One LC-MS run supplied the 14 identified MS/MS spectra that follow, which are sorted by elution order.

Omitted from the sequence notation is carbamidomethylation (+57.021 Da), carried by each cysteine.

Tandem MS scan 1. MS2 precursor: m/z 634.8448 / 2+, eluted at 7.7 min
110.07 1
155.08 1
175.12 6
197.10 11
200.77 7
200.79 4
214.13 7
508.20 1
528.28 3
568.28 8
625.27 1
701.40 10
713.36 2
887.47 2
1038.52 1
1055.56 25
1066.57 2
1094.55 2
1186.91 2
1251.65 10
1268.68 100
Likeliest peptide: GRPAADKNNAVR (fairly high, 90%)
Modified residues: none
Explained intensity: 84%
Measured neutral mass: 1267.675 Da
Labelled peaks: y1 at 175.12, b2-17 at 197.10, b2 at 214.13, y10(2+) at 528.28, b6 at 568.28, y6 at 701.40, y8 at 887.47, y10-17 at 1038.52, y10 at 1055.56, precursor at 1268.68

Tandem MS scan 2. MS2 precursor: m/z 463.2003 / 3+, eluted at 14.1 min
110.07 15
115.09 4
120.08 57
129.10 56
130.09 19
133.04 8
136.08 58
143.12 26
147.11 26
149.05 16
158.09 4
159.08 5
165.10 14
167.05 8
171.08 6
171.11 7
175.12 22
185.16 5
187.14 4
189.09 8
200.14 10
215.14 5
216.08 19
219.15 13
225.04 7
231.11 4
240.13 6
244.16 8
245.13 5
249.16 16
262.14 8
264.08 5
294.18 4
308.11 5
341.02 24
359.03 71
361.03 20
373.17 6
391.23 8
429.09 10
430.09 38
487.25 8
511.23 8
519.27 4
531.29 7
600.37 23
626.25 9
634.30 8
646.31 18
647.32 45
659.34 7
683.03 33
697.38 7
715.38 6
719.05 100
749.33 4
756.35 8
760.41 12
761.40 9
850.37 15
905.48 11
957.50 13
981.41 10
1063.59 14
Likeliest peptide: VFCMTDDKEDK (high, 99%)
Modified residues: only the fixed ones
Explained intensity: 23%
Measured neutral mass: 1386.579 Da
Labelled peaks: imm. F at 120.08, y1-18 at 129.10, y1-17 at 130.09, imm. C(cam) at 133.04, y1 at 147.11, a2 at 219.15, y2 at 262.14, y3-18 at 373.17, y4 at 519.27, y5 at 634.30, y6 at 749.33, y7 at 850.37, y8 at 981.41

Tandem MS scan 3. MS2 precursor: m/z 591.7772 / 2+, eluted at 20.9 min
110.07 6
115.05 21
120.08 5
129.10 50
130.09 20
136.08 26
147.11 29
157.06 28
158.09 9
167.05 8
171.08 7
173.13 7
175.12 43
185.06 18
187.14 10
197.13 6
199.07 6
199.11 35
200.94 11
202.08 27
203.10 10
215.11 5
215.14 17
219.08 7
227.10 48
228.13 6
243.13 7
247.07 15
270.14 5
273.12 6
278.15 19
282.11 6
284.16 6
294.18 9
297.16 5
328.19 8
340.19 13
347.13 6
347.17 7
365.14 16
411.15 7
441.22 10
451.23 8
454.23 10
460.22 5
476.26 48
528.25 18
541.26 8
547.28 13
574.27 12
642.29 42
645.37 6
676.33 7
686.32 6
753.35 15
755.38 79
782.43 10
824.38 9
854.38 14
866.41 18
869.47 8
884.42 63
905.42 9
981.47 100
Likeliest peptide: SNPEINSYMK (high, 99%)
Modified residues: none
Explained intensity: 62%
Measured neutral mass: 1181.540 Da
Labelled peaks: y1-18 at 129.10, y1-17 at 130.09, imm. Y at 136.08, y1 at 147.11, b2-17 at 185.06, internal PE-28 at 199.11, b2 at 202.08, internal EI-28 at 215.14, internal PE at 227.10, internal IN at 228.13, internal EI at 243.13, y2 at 278.15, b3-17 at 282.11, internal PEI at 340.19, internal NSY-18 at 347.13, internal NSY at 365.14, b4-17 at 411.15, y3 at 441.22, internal NPEI at 454.23, y4 at 528.25, b5 at 541.26, y5 at 642.29, y6 at 755.38, y7-18 at 866.41, y7 at 884.42, y8 at 981.47

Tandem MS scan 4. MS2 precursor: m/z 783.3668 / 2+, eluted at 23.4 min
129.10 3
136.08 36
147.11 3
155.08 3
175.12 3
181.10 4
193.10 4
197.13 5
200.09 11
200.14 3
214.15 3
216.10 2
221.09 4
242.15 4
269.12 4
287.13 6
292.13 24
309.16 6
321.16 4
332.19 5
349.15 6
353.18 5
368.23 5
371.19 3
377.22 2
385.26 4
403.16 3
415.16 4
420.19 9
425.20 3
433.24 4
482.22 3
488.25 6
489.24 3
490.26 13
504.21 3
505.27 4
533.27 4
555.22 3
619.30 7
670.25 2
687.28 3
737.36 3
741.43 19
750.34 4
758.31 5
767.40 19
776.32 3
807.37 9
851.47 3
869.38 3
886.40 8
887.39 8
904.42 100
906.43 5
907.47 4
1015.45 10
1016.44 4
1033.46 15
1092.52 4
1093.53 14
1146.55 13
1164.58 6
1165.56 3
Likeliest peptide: AGYQLEPGMEGTNAK (high, 99%)
Modified residues: none
Explained intensity: 68%
Measured neutral mass: 1564.719 Da
Labelled peaks: y1-18 at 129.10, imm. Y at 136.08, y1 at 147.11, internal PG at 155.08, internal GY-28 at 193.10, y2-18 at 200.14, internal QL-28 at 214.15, internal TN at 216.10, internal GY at 221.09, internal QL at 242.15, internal TNA-18 at 269.12, internal TNA at 287.13, b3 at 292.13, y3 at 332.19, internal GYQ at 349.15, internal QLE-18 at 353.18, internal QLE at 371.19, b4-17 at 403.16, internal EPGM at 415.16, b4 at 420.19, y4 at 433.24, y5 at 490.26, a5 at 505.27, b5 at 533.27, y6 at 619.30, y7 at 750.34, y8 at 807.37, y9-18 at 886.40, y9-17 at 887.39, y9 at 904.42, y10-18 at 1015.45, y10-17 at 1016.44, y10 at 1033.46, y11 at 1146.55

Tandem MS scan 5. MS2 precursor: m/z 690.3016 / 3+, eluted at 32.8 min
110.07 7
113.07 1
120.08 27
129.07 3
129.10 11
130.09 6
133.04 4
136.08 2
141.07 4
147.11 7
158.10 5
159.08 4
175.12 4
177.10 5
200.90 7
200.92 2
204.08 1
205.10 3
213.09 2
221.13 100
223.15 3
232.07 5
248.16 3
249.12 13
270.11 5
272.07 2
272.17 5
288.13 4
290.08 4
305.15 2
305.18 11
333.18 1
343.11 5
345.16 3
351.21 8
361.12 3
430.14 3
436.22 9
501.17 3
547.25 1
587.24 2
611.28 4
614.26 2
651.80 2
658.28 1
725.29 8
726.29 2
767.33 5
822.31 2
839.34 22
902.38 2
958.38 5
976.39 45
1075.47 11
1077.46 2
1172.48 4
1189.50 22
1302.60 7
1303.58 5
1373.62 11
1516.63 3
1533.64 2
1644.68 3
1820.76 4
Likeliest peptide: TFGTECALNVHNCEMGTK (high, 99%)
Modified residues: only the fixed ones
Explained intensity: 84%
Measured neutral mass: 2067.883 Da
Labelled peaks: imm. H at 110.07, imm. F at 120.08, y1-18 at 129.10, y1-17 at 130.09, imm. C(cam) at 133.04, internal GT-18 at 141.07, y1 at 147.11, internal GT at 159.08, internal FG-28 at 177.10, internal CA-28 at 204.08, internal FG at 205.10, a2 at 221.13, internal CA at 232.07, y2 at 248.16, b2 at 249.12, internal EC-18 at 272.07, b3-18 at 288.13, internal EC at 290.08, y3 at 305.18, internal ECA-18 at 343.11, internal CAL at 345.16, internal ECA at 361.12, y4 at 436.22, y5-18 at 547.25, y11(2+) at 651.80, y6 at 725.29, y13(2+) at 767.33, y7-17 at 822.31, y7 at 839.34, b16-18(2+) at 902.38, y8-18 at 958.38, y8 at 976.39, y9 at 1075.47, y10-17 at 1172.48, y10 at 1189.50, y11 at 1302.60, y12 at 1373.62, y13-17 at 1516.63, y13 at 1533.64, y14-18 at 1644.68, y16 at 1820.76

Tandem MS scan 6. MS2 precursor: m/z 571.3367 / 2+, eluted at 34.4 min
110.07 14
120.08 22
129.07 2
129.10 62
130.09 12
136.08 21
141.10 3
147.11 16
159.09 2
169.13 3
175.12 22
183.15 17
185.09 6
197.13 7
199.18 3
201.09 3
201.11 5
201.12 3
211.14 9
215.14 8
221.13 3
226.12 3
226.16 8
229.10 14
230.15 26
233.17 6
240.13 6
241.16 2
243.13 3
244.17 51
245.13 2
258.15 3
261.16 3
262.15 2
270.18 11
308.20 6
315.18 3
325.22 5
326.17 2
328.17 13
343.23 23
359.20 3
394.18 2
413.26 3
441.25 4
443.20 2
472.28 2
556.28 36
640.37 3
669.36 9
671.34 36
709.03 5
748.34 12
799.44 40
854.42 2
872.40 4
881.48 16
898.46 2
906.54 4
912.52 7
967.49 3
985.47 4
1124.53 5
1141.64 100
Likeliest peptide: TKIPMVLDPK (high, 99%)
Modified residues: none
Explained intensity: 42%
Measured neutral mass: 1140.659 Da
Labelled peaks: y1-18 at 129.10, y1-17 at 130.09, y1 at 147.11, y2-18 at 226.16, b2 at 230.15, y2 at 244.17, b3-18 at 325.22, internal LDP at 326.17, b3 at 343.23, y3 at 359.20, internal IPMV at 441.25, y4 at 472.28, internal PMVLD at 556.28, y7 at 799.44, b8-17 at 881.48, y8 at 912.52

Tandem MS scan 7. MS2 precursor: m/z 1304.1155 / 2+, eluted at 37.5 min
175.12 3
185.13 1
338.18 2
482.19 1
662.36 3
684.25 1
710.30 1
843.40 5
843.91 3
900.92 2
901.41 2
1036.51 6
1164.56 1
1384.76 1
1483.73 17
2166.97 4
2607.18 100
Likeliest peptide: ALAANPGPDDSDYRQPYNPNLYR (fairly high, 90%)
Modified residues: none
Explained intensity: 28%
Measured neutral mass: 2606.216 Da
Labelled peaks: y1 at 175.12, b2 at 185.13, y2 at 338.18, internal PGPDD at 482.19, y5 at 662.36, y13(2+) at 843.40, y14(2+) at 900.92, y8 at 1036.51, y11 at 1483.73, y18 at 2166.97

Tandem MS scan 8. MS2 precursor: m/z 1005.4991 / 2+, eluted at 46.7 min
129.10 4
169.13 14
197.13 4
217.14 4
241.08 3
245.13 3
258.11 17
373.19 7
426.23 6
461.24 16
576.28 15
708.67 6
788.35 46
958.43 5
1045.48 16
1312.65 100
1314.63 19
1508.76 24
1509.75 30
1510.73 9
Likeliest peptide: LMQEPVPGISAVPDDTNAR (fairly high, 90%)
Modified residues: none
Explained intensity: 66%
Measured neutral mass: 2008.984 Da
Labelled peaks: internal PV-28 at 169.13, internal PV at 197.13, a2 at 217.14, b2 at 245.13, internal QE at 258.11, b3 at 373.19, internal PGISA at 426.23, y4 at 461.24, y5 at 576.28, y7 at 788.35, y13 at 1312.65

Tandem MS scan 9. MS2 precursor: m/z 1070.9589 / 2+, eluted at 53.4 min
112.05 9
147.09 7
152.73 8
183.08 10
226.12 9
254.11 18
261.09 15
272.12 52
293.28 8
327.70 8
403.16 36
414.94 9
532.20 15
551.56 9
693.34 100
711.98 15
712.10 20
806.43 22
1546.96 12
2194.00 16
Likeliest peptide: [Acetyl]-ASAMEIDDEESDLPTSSSSK (fairly high, 90%)
Modified residues: acetylation on the N-terminus
Explained intensity: 63%
Measured neutral mass: 2139.903 Da
Labelled peaks: b2-18 at 183.08, b3-18 at 254.11, internal ME at 261.09, b3 at 272.12, b4 at 403.16, y7 at 693.34, y8 at 806.43

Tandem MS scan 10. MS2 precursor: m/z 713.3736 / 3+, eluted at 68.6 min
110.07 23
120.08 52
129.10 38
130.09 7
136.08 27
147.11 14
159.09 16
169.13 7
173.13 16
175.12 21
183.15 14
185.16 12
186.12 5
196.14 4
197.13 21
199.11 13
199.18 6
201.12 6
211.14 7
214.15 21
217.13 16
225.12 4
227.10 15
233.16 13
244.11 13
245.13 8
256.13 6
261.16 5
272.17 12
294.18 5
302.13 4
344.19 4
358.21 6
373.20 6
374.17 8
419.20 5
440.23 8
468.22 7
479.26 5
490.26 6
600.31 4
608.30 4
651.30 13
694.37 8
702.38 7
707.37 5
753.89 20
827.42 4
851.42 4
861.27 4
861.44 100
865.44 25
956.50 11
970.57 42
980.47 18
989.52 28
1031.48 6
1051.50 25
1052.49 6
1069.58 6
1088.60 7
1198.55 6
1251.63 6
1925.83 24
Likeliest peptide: QIGWFPASYVKPLTSSSNR (fairly high, 90%)
Modified residues: none
Explained intensity: 38%
Measured neutral mass: 2137.099 Da
Labelled peaks: imm. F at 120.08, imm. Y at 136.08, imm. W at 159.09, y1 at 175.12, a2 at 214.15, b2-17 at 225.12, internal PAS at 256.13, b4-17 at 468.22, y6 at 651.30, precursor-18(3+) at 707.37, y14(2+) at 753.89, y15(2+) at 827.42, y8 at 861.44, y9 at 989.52, y10 at 1088.60

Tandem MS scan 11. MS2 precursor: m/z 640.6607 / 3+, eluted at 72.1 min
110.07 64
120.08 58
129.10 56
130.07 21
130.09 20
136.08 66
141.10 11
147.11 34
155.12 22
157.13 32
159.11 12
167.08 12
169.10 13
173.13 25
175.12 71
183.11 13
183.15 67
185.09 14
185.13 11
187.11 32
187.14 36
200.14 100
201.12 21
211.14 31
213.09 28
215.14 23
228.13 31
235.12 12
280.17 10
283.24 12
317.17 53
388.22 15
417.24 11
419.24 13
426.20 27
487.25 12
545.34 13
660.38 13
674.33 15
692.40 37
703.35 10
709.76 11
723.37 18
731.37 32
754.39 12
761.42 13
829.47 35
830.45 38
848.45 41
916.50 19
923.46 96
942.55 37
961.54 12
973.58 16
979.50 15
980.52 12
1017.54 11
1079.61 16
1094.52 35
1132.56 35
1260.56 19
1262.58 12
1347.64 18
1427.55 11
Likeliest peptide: NIMTLSQDTSHFASLVR (high, 99%)
Modified residues: none
Explained intensity: 29%
Measured neutral mass: 1918.960 Da
Labelled peaks: imm. H at 110.07, imm. F at 120.08, y1 at 175.12, a2 at 200.14, b2 at 228.13, y5 at 545.34, y12(2+) at 674.33, y6 at 692.40, y7 at 829.47, y8 at 916.50, y9 at 1017.54, y10 at 1132.56, y12 at 1347.64

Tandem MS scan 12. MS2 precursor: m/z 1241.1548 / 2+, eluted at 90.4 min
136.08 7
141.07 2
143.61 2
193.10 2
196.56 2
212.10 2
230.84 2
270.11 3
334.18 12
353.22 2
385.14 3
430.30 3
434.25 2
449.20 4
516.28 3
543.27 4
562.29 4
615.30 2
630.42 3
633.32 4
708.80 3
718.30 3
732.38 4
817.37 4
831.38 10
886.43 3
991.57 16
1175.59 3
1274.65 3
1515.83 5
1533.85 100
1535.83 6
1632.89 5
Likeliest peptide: LGYLDDATVPSGSITPTYSLAVLK (fairly high, 90%)
Modified residues: none
Explained intensity: 76%
Measured neutral mass: 2480.295 Da
Labelled peaks: imm. Y at 136.08, b3 at 334.18, y4 at 430.30, internal GYLD at 449.20, internal PSGSIT at 543.27, b5 at 562.29, y6 at 630.42, internal PTYSLA at 633.32, b8-18 at 831.38, y9 at 991.57, y15-18 at 1515.83, y15 at 1533.85, y16 at 1632.89

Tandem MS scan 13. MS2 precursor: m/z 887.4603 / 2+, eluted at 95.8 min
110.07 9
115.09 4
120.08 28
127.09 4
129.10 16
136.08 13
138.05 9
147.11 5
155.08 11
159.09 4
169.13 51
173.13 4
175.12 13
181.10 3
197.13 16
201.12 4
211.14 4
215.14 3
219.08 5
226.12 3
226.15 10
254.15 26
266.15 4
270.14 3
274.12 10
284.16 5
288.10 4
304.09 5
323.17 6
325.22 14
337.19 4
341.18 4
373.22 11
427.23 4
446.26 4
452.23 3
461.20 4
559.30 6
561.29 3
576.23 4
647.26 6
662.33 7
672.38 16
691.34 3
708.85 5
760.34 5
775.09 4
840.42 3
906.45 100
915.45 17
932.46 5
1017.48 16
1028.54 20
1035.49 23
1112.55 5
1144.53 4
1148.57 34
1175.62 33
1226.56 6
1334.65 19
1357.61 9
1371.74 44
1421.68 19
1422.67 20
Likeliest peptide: VGPVSWLEPFTDDAIK (high, 99%)
Modified residues: none
Explained intensity: 55%
Measured neutral mass: 1772.906 Da
Labelled peaks: imm. F at 120.08, internal GP-28 at 127.09, a2 at 129.10, y1 at 147.11, internal GP at 155.08, imm. W at 159.09, internal PV-28 at 169.13, internal PV at 197.13, a3 at 226.15, b3 at 254.15, internal PVS-18 at 266.15, internal SW at 274.12, internal PVS at 284.16, internal GPVS at 341.18, y4 at 446.26, y5 at 561.29, internal PFTDD at 576.23, y6 at 662.33, y8 at 906.45, y9-18 at 1017.48, y9 at 1035.49, y10 at 1148.57, y11 at 1334.65, y12 at 1421.68

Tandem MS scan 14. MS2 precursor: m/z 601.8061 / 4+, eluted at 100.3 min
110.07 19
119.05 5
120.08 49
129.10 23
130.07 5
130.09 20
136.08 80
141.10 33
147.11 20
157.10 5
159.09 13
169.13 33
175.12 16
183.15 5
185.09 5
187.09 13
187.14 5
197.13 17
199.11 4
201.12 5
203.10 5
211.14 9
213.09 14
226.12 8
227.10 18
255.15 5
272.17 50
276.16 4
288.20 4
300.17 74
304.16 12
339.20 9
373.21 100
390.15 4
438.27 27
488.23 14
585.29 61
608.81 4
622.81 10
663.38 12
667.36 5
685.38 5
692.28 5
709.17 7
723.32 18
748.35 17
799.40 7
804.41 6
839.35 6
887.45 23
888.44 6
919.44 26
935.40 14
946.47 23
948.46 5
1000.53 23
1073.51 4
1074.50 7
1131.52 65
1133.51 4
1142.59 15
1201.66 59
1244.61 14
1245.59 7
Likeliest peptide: IWIPVYGIHHDPDIYPDPEK (fairly high, 90%)
Modified residues: none
Explained intensity: 53%
Measured neutral mass: 2403.195 Da
Labelled peaks: imm. H at 110.07, y1-18 at 129.10, y1-17 at 130.09, imm. Y at 136.08, y1 at 147.11, imm. W at 159.09, internal PV-28 at 169.13, internal IP-28 at 183.15, internal DP-28 at 185.09, internal PV at 197.13, internal PE-28 at 199.11, internal IP at 211.14, internal DP at 213.09, internal PE at 227.10, a2 at 272.17, y2 at 276.16, b2 at 300.17, y3 at 373.21, internal HHD at 390.15, y4 at 488.23, y5 at 585.29, internal PVYGIH at 667.36, y12-17(2+) at 723.32, y6 at 748.35, y9 at 1073.51

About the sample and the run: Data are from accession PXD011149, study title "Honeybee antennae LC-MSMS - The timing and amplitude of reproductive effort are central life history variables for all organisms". The sample under study is from Apis mellifera. The peptides result from digestion with trypsin. Data were collected on Q Exactive.